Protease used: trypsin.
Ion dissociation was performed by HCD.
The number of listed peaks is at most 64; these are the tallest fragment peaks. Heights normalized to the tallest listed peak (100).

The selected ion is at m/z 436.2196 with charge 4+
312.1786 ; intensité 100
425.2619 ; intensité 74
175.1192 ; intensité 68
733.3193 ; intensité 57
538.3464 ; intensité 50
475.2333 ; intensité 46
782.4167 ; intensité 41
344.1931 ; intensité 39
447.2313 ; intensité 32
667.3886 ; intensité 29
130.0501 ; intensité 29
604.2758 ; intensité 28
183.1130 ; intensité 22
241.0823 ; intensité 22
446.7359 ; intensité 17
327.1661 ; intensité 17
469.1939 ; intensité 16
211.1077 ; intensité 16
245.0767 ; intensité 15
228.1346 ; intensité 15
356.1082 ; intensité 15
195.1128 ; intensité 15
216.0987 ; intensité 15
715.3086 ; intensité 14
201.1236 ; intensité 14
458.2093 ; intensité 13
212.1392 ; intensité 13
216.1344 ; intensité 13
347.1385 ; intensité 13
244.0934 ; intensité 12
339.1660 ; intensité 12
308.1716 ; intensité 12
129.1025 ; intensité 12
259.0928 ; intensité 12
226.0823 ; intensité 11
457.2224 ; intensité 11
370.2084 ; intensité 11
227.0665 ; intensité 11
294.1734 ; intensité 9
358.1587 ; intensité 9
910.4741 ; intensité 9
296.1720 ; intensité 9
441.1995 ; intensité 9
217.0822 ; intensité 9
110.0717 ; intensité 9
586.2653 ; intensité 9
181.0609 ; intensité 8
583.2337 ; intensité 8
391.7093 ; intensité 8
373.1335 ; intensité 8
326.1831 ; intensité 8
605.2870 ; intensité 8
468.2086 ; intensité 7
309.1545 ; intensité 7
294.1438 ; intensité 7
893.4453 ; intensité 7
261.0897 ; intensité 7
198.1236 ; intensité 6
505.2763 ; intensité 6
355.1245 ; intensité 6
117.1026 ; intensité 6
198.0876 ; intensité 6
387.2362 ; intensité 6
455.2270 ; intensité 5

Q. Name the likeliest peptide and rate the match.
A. KSQMEEVQDELIHR
Probability: 0.99

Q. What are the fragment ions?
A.
y_1	175.12
y_2	312.18
y_3	425.26
y_4	538.35
y_5	667.39
y_6	782.42
y_6++	391.71
y_7	910.47
y_8++	505.28
b_2	216.13
b_3	344.19
b_4	475.23
b_5	604.28
b_6	733.32
y_7-NH3	893.45
y_7-H2O++	446.74
y_7-NH3++	447.23
b_2-H2O	198.12
b_3-H2O	326.18
b_3-NH3	327.17
b_4-H2O	457.22
b_4-NH3	458.21
b_5-H2O	586.27
b_6-H2O	715.31
b_6-H2O++	358.16
internal-SQ-H2O	198.09
internal-SQ	216.10
internal-DE-CO	217.08
internal-DE-H2O	227.07
internal-VQ	228.13
internal-EE-H2O	241.08
internal-QD	244.09
internal-DE	245.08
internal-EE	259.09
internal-ME	261.09
internal-SQM	347.14
internal-QDE-H2O	355.12
internal-QDE	373.13
immonium H	110.07